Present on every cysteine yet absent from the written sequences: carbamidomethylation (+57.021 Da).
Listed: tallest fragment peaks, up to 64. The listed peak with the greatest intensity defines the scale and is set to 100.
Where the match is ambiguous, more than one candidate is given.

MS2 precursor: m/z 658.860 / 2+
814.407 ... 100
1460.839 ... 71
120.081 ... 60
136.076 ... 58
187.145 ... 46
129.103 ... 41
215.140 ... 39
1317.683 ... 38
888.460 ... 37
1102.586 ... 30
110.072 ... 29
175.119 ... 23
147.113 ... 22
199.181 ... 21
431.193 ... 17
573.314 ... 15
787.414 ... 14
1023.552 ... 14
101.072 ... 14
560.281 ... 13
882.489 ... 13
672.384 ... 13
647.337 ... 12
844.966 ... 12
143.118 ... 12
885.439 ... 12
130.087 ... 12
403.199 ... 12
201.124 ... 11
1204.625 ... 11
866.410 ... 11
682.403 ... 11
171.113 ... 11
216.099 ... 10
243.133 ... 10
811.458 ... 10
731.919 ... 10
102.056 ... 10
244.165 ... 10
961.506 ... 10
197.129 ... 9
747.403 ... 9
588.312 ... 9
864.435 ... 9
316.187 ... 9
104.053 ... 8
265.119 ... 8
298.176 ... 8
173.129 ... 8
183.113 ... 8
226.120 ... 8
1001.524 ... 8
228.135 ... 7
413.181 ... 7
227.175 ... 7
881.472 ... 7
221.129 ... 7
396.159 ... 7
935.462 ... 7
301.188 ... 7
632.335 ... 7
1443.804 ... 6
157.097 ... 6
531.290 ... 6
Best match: TITLTDVGQVNR
Confidence: confident
Elemental formula: C55H97N17O20 | Theoretical neutral mass: 1315.7096 Da | Share of listed intensity explained: 24% | Neutral mass: 1315.705 Da | Stretches of unproven order: T1-I2, G8-N11
What each peak is: y(1)+ +R = 175.12, y(5)+ = 573.31, y(6)+ +V = 672.38, y(7)+ +D = 787.41, y(8)+ +T = 888.46, y(9)+ +L = 1001.52, y(10)+ +T = 1102.59, b(2)+ +TI = 215.14, b(3)+ +T = 316.19, b(2)-H2O+ = 197.13, b(3)-H2O+ = 298.18, a(2)+ = 187.15, imm(Q) = 101.07

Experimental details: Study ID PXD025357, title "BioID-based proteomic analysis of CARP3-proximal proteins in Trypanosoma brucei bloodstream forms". The biological source of the sample is Trypanosoma brucei. The study asks which proteins lie close to the flagellar tip protein CARP3, which is needed for social motility and tsetse fly salivary gland colonization in Trypanosoma brucei. Experimental condition: material: cells; time: bloodstream form. Protein cleavage by trypsin. These spectra were measured on Q Exactive. Processing: isotope clusters collapsed and converted to charge 1; other peaks left as measured.